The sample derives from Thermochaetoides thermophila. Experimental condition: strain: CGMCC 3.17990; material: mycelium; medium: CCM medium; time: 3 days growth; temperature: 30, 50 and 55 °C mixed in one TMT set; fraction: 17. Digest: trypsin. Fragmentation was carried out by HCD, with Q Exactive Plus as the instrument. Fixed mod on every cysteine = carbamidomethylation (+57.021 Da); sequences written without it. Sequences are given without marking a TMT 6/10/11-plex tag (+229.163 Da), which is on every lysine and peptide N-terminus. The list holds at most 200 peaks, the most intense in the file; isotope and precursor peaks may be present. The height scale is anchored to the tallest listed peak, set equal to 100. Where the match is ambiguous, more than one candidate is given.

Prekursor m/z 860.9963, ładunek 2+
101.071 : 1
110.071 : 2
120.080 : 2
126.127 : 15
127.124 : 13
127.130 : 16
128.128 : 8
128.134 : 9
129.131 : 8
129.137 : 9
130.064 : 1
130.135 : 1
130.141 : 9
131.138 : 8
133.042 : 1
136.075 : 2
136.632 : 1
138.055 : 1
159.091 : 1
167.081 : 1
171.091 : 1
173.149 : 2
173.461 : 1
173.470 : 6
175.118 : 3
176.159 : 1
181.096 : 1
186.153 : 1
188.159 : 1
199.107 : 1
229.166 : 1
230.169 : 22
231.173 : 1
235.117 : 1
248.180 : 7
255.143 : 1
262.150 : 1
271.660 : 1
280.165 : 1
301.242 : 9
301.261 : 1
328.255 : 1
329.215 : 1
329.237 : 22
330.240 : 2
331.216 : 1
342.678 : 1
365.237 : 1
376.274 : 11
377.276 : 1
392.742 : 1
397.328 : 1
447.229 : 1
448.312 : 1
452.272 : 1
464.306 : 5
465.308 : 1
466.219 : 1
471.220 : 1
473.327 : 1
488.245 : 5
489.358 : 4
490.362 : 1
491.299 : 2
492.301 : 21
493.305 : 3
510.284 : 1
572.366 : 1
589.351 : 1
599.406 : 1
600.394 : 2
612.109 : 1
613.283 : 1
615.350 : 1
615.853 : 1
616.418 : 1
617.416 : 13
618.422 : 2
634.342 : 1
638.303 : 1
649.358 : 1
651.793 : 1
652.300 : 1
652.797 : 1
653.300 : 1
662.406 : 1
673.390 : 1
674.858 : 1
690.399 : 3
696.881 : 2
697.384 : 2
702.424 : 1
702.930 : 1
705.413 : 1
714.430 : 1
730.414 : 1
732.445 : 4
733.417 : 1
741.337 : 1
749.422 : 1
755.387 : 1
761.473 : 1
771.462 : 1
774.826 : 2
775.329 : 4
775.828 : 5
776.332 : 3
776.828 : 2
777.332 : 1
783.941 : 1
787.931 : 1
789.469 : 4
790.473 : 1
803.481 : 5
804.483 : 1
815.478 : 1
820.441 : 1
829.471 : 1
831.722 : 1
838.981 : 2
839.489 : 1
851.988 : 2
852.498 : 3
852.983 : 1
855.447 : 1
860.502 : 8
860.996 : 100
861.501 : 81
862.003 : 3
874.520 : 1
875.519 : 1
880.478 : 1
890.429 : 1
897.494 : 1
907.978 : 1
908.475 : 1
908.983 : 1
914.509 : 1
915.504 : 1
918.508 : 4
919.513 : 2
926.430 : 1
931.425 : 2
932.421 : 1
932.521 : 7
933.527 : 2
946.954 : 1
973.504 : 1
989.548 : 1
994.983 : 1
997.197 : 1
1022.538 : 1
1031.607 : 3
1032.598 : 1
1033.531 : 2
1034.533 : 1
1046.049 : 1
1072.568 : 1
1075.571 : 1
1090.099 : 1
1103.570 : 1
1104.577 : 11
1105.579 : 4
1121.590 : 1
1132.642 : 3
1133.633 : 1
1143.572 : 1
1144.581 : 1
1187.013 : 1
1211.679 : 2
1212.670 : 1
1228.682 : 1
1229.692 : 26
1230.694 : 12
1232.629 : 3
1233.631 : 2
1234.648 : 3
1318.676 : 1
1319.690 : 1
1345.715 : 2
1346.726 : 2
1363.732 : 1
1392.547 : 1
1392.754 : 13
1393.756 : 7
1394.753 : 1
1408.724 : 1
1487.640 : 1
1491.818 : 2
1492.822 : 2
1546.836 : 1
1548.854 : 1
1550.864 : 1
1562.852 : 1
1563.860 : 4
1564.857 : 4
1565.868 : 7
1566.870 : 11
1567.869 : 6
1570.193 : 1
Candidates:
  VYPTVEADQLK, 99%
Modifications: only the fixed ones | Calculated mass: 1719.9813 Da | Intensity explained: 74% | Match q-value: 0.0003 | Organism: Chaetomium thermophilum | Residues the ladder does not order: none
Peak identities:
- parent++, 860.996
- parent++ iso1, 861.501
- y9+, 1229.692
- tag ion, 230.169
- b1+, 329.237
- b2+, 492.301
- tag reporter, 127.130
- tag reporter, 126.127
- tag reporter, 127.124
- y10+, 1392.754
- y3+, 617.416
- y9+ iso1, 1230.694
- y1+, 376.274
- b8+, 1104.577
- a1+, 301.242
- tag reporter, 130.141
- tag reporter, 128.134
- tag reporter, 129.137
- tag reporter, 131.138
- tag reporter, 128.128
- tag reporter, 129.131
- y6+, 932.521
- y10+ iso1, 1393.756
- y5+, 803.481
- a2+, 464.306
- y4+, 732.445
- b6+, 918.508
- b8+ iso1, 1105.579
- y2+, 489.358
- b5+, 789.469
- y8+, 1132.642
- b9+, 1232.629
- b2+ iso1, 493.305
- b4+, 690.399
- parent++ iso2, 862.003
- y3+ iso1, 618.422
- parent-H2O++, 851.988
- b9+ iso1, 1233.631
- y3-NH3+, 600.394
- imm. Y, 136.075
- b6+ iso1, 919.513
- b1+ iso1, 330.240
- b10+ iso1, 1346.726
- y10++, 696.881
- y10++ iso1, 697.384
- b10+, 1345.715
- y9-H2O+, 1211.679
- b7+, 989.548
- a5+, 761.473
- tag ion iso1, 231.173
- b5+ iso1, 790.473
- b3+, 589.351
- y1+ iso1, 377.276
- y10+ iso2, 1394.753
- y9++, 615.350
- int PT, 199.107
- a2+ iso1, 465.308
- y6-NH3+, 915.504
- y6-H2O+, 914.509
- y3-H2O+, 599.406
- y5+ iso1, 804.483
- int PT-H2O, 181.096
- b5-H2O+, 771.462
- y9++ iso1, 615.853
- y2+ iso1, 490.362
- tag reporter, 130.135
- y4-H2O+, 714.430
- int PTVEAD, 613.283
- imm. Q, 101.071
- a4+, 662.406
Apparently also in the isolation window: TMTAVSLSVDPESR (2+), giving y1+ 175.118, y2+ 262.150, y4+ 488.245, b4+ 634.342, b6+ 820.441, b7+ 933.527, b10+ 1234.648